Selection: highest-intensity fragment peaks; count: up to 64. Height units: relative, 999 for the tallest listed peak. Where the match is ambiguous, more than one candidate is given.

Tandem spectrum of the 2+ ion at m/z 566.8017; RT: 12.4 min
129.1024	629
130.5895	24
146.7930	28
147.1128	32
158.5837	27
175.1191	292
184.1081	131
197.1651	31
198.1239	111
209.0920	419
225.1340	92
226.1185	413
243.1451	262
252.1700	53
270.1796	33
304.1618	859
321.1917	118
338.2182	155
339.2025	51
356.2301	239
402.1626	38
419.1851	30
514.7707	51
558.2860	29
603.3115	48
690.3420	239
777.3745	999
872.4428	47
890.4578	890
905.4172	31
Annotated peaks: y1 at 175.12, y2 at 304.16, y3 at 419.19, y5 at 603.31, y6 at 690.34, y7 at 777.37, y8 at 890.46, b2 at 243.15, b3 at 356.23, y3-NH3 at 402.16, y8-H2O at 872.44, b2-H2O at 225.13, b2-NH3 at 226.12, b3-H2O at 338.22, b3-NH3 at 339.20, prec-NH3++ at 558.29
Peptide: NKLSSALDER
Assignment confidence: 0.99
Modifications: none; Formula: C46H81N15O18; Monoisotopic mass: 1131.5884 Da; Mass error: +0.4 ppm; Intensity explained: 73%; Bonds covered: 7 of 9; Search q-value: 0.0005; Source protein: Glutaminase GtaA (AFUA_3G07030, Q4WWT9); Protein positions: 322-331; Specificity: one end was not made by the enzyme; Residues the ladder does not order: N1-K2, A6-L7

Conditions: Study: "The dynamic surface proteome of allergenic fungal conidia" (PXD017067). Live conidia washed in ammonium bicarbonate, shaved with trypsin for 5 min, filtered and dried; secreted proteins purified by C4 SPE and digested. Nano-RSLC C18 reversed-phase, Q Exactive Plus/HF, positive mode, Top10 DDA with HCD. Protein cleavage by trypsin.